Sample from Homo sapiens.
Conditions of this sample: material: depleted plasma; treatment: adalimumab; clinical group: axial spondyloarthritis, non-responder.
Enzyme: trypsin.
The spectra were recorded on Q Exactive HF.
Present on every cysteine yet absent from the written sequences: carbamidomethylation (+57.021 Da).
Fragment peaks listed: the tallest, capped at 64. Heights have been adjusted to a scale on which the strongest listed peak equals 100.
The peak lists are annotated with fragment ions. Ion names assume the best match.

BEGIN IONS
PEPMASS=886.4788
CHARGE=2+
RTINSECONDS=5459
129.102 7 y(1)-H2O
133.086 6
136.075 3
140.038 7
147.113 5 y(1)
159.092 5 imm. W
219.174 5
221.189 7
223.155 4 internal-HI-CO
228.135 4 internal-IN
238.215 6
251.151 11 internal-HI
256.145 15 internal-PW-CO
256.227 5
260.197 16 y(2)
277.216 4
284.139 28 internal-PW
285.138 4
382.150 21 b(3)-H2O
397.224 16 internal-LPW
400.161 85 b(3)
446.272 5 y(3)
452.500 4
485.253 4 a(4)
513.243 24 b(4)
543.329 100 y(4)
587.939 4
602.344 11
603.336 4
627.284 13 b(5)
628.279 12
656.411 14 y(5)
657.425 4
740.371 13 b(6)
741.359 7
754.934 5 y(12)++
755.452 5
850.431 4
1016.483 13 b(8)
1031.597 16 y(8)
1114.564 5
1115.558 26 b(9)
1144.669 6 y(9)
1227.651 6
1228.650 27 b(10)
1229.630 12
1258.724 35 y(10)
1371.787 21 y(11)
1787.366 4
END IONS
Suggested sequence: DFHINLFQ(deam)VLPWLK picked at isotope +1
ID confidence: 0.90
Other candidates: n/a
Calculated mass: 1769.9505 Da
Matched intensity: 81%
Bonds covered: 11 of 13
Source protein: Complement factor B (CFB, P00751)
Neutral mass: 1770.943 Da (M+1 peak)